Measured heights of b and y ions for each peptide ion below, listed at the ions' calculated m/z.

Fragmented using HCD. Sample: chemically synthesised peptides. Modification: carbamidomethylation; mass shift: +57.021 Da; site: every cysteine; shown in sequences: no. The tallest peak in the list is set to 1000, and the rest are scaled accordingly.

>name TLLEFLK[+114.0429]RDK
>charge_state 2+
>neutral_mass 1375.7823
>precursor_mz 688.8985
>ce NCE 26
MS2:
pk 147.113 140 (y1+)
pk 215.139 440 (b2+)
pk 262.140 40 (y2+)
pk 328.223 180 (b3+)
pk 418.241 140 (y3+)
pk 457.266 170 (b4+)
pk 460.769 50 (y6++)
pk 525.291 230 (y7++)
pk 558.332 30 (b8++)
pk 581.833 1000 (y8++)
pk 604.334 70 (b5+)
pk 615.846 110 (b9++)
pk 638.375 120 (y9++)
pk 660.379 380 (y4+)
pk 717.418 50 (b6+)
pk 773.463 230 (y5+)
pk 920.531 430 (y6+)
pk 959.556 70 (b7+)
pk 1049.574 380 (y7+)
pk 1115.657 80 (b8+)
pk 1162.658 300 (y8+)
pk 1230.684 190 (b9+)

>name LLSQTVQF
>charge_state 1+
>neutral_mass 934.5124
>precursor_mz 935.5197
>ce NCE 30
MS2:
pk 227.175 910 (b2+)
pk 294.145 1000 (y2+)
pk 314.207 590 (b3+)
pk 393.213 180 (y3+)
pk 442.266 280 (b4+)
pk 494.261 160 (y4+)
pk 543.314 790 (b5+)
pk 642.382 240 (b6+)
pk 770.441 120 (b7+)

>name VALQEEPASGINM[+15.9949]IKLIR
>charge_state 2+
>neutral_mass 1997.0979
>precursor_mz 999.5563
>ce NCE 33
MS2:
pk 171.113 188 (b2+)
pk 175.119 250 (y1+)
pk 284.197 156 (b3+)
pk 288.203 78 (y2+)
pk 401.287 109 (y3+)
pk 412.255 94 (b4+)
pk 529.382 94 (y4+)
pk 541.298 109 (b5+)
pk 664.890 312 (y12++)
pk 670.341 47 (b6+)
pk 793.932 62 (y14++)
pk 903.544 94 (y7+)
pk 1073.650 109 (y9+)
pk 1160.682 172 (y10+)
pk 1231.719 62 (y11+)
pk 1328.772 1000 (y12+)
pk 1457.814 125 (y13+)
pk 1586.857 172 (y14+)

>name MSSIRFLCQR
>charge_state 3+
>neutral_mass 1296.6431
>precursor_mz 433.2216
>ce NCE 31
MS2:
pk 175.119 40 (y1+)
pk 219.080 20 (b2+)
pk 440.235 20 (y6++)
pk 463.208 40 (y3+)
pk 496.777 40 (y7++)
pk 540.293 320 (y8++)
pk 575.297 50 (b5+)
pk 576.292 30 (y4+)
pk 583.809 1000 (y9++)
pk 723.361 50 (y5+)

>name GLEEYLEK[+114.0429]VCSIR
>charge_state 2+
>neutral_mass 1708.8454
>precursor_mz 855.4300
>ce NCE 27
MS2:
pk 171.113 220 (b2+)
pk 175.119 270 (y1+)
pk 288.203 100 (y2+)
pk 300.155 150 (b3+)
pk 375.235 300 (y3+)
pk 429.198 290 (b4+)
pk 503.261 40 (y7++)
pk 535.266 710 (y4+)
pk 559.803 50 (y8++)
pk 592.261 250 (b5+)
pk 634.334 520 (y5+)
pk 641.335 230 (y9++)
pk 705.345 200 (b6+)
pk 705.856 140 (y10++)
pk 770.377 240 (y11++)
pk 826.919 150 (y12++)
pk 834.388 190 (b7+)
pk 876.472 670 (y6+)
pk 1005.515 1000 (y7+)
pk 1076.526 220 (b8+)
pk 1118.599 940 (y8+)
pk 1175.594 210 (b9+)
pk 1281.662 500 (y9+)
pk 1335.625 110 (b10+)
pk 1410.705 220 (y10+)
pk 1535.741 50 (b12+)
pk 1539.747 70 (y11+)

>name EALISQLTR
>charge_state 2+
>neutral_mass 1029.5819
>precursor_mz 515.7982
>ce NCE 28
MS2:
pk 175.119 50 (y1+)
pk 201.087 210 (b2+)
pk 276.167 70 (y2+)
pk 314.171 150 (b3+)
pk 359.216 30 (y6++)
pk 389.251 90 (y3+)
pk 517.309 180 (y4+)
pk 604.341 1000 (y5+)
pk 717.425 390 (y6+)
pk 830.509 160 (y7+)
pk 901.547 10 (y8+)

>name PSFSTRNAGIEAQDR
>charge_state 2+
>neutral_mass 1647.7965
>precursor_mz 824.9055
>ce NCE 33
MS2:
pk 175.119 1000 (y1+)
pk 185.092 143 (b2+)
pk 489.242 571 (y4+)
pk 788.390 286 (y7+)
pk 859.427 286 (y8+)
pk 973.470 286 (y9+)
pk 1160.569 428 (b11+)
pk 1474.692 571 (b14+)

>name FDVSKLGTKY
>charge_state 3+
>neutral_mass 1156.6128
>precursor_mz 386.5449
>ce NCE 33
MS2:
pk 182.081 940 (y1+)
pk 263.103 450 (b2+)
pk 310.176 560 (y2+)
pk 355.216 150 (y6++)
pk 362.171 50 (b3+)
pk 398.732 290 (y7++)
pk 411.224 140 (y3+)
pk 448.266 190 (y8++)
pk 449.203 30 (b4+)
pk 468.245 770 (y4+)
pk 505.779 160 (y9++)
pk 581.329 690 (y5+)
pk 709.424 270 (y6+)
pk 796.456 1000 (y7+)

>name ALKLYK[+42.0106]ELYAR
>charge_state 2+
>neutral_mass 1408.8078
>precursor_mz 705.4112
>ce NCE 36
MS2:
pk 175.119 130 (y1+)
pk 185.128 60 (b2+)
pk 246.156 50 (y2+)
pk 313.223 40 (b3+)
pk 409.219 100 (y3+)
pk 426.307 210 (b4+)
pk 492.761 20 (y7++)
pk 522.303 160 (y4+)
pk 589.371 20 (b5+)
pk 613.351 180 (y9++)
pk 651.346 200 (y5+)
pk 669.893 20 (y10++)
pk 821.452 380 (y6+)
pk 984.515 1000 (y7+)
pk 1097.599 940 (y8+)
pk 1225.694 190 (y9+)

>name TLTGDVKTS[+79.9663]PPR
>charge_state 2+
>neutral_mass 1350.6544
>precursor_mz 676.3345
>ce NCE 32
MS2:
pk 175.119 210 (y1+)
pk 215.139 440 (b2+)
pk 316.187 40 (b3+)
pk 369.224 1000 (y3+)
pk 432.721 70 (y7++)
pk 518.745 50 (y9++)
pk 536.223 80 (y4+)
pk 569.269 400 (y10++)
pk 587.304 60 (b6+)
pk 625.811 90 (y11++)
pk 637.271 110 (y5+)
pk 765.365 170 (y6+)
pk 864.434 100 (y7+)
pk 1036.482 140 (y9+)
pk 1137.530 230 (y10+)

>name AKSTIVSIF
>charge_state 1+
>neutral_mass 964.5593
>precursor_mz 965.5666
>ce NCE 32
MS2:
pk 200.139 380 (b2+)
pk 287.171 230 (b3+)
pk 388.219 300 (b4+)
pk 465.271 160 (y4+)
pk 501.303 1000 (b5+)
pk 600.372 870 (b6+)
pk 687.404 590 (b7+)
pk 800.488 590 (b8+)

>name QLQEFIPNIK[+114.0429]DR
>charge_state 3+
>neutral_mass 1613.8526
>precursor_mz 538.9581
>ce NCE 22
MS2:
pk 242.150 30 (b2+)
pk 290.146 20 (y2+)
pk 323.188 20 (y4++)
pk 380.209 20 (y5++)
pk 428.735 1000 (y6++)
pk 485.277 90 (y7++)
pk 499.251 30 (b4+)
pk 532.284 100 (y3+)
pk 558.812 30 (y8++)
pk 623.333 50 (y9++)
pk 645.368 40 (y4+)
pk 646.320 200 (b5+)
pk 687.362 40 (y10++)
pk 759.404 170 (b6+)
pk 856.464 330 (y6+)
pk 970.499 20 (b8+)

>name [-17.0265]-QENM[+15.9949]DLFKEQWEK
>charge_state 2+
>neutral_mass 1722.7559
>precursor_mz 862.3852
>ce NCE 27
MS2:
pk 147.113 510 (y1+)
pk 276.155 420 (y2+)
pk 355.125 300 (b3+)
pk 462.235 450 (y3+)
pk 502.160 230 (b4+)
pk 590.293 280 (y4+)
pk 617.187 1000 (b5+)
pk 685.326 190 (y10++)
pk 719.336 630 (y5+)
pk 730.271 450 (b6+)
pk 742.348 320 (y11++)
pk 847.431 550 (y6+)
pk 877.340 140 (b7+)
pk 994.499 620 (y7+)
pk 1107.583 290 (y8+)
pk 1134.477 230 (b9+)
pk 1222.610 350 (y9+)
pk 1262.536 340 (b10+)